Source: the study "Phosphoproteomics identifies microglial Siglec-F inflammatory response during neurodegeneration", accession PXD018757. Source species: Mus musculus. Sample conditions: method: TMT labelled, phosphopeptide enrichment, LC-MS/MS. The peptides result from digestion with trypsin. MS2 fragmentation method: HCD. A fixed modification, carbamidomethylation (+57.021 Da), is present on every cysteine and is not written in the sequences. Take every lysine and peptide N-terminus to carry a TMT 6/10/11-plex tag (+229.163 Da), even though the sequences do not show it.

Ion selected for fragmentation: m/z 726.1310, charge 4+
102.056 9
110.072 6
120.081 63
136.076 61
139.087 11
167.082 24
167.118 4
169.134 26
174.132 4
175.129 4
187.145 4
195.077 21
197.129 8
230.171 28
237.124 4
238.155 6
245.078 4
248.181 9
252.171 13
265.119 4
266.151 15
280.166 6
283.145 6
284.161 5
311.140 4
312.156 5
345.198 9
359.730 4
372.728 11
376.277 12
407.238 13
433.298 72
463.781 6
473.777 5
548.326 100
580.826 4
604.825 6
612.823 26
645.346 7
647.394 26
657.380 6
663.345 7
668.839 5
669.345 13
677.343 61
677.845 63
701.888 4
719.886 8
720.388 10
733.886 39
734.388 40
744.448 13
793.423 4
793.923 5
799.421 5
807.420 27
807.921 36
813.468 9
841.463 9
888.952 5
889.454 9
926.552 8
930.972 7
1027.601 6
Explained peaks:
376.277 y1
433.298 y2
548.326 y3
647.394 y4
744.448 y5
372.728 y5++
345.198 b1
473.777 b4++
612.823 b6++
677.343 b7++
733.886 b8++
807.420 b9++
888.952 b10++
266.151 y3-NH3++
813.468 y6-H3PO4
407.238 y6-H3PO4++
926.552 y7-H3PO4
463.781 y7-H3PO4++
1027.601 y8-H3PO4
169.134 int(PV-CO)
197.129 int(PV)
237.124 int(YT-CO)
245.078 int(DE)
265.119 int(YT)
283.145 int(FY-CO)
311.140 int(FY)
312.156 int(PVD)
102.056 immonium E
120.081 immonium F
136.076 immonium Y
230.171 whole tag
677.845 b7++ isotope
734.388 b8++ isotope
807.921 b9++ isotope
889.454 b10++ isotope
Assignment: DKPM(ox)YDEIFYTLS(ph)PVDGK (prob. 99%)
Modifications: oxidation on M4 and phosphorylation on S13 | Calculated monoisotopic mass: 2900.4528 Da | Mass error: +14.5 ppm | Species: Mus musculus | Measured neutral mass: 2900.495 Da | Order not shown by the fragments: K2-M4, Y5-D6, T11-S13